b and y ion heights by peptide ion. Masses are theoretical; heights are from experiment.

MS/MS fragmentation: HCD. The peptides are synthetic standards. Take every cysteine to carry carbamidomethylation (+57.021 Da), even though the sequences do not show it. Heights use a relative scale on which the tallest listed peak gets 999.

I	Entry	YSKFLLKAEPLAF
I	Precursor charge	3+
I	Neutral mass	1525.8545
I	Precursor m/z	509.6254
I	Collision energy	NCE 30
166.0863	999 y1
237.1234	320 y2
251.1026	38 b2
379.1976	30 b3
447.2602	14 y4
476.2867	26 b8++
526.2660	58 b4
540.8080	96 b9++
574.8394	47 y10++
589.3344	141 b10++
639.3501	56 b5
645.8765	116 b11++
681.3950	58 b12++
752.4341	85 b6
880.5291	12 b7
951.5662	24 b8
1080.6088	39 b9

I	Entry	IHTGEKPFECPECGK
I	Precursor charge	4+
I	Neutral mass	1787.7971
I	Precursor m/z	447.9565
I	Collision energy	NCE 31
147.1128	183 y1
204.1343	259 y2
251.1503	999 b2
295.6338	441 y5++
352.1979	146 b3
364.1649	766 y3
455.7427	221 b8++
493.2075	271 y4
520.2640	313 b9++
538.2620	140 b5
590.2603	820 y5
600.2793	180 b10++
666.3569	78 b6

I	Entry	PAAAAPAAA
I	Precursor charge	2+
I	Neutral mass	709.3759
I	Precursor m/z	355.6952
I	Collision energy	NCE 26
161.0921	314 y2
169.0972	201 b2
240.1343	373 b3
311.1714	340 b4
382.2085	999 b5
479.2613	256 b6
550.2984	627 b7

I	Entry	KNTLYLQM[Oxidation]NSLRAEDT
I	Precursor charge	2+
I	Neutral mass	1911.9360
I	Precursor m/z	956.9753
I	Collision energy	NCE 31
120.0655	162 y1
243.1452	535 b2
344.1928	289 b3
457.2769	468 b4
591.2733	332 y5
620.3402	445 b5
704.3574	188 y6
733.4243	363 b6
739.8928	186 b12++
791.3893	475 y7
839.9327	271 b14++
861.4828	200 b7
897.4462	999 b15++
905.4323	327 y8
1052.4677	325 y9
1180.5262	571 y10
1293.6104	728 y11
1456.6737	665 y12
1569.7577	137 y13
1670.8054	143 y14
1784.8484	81 y15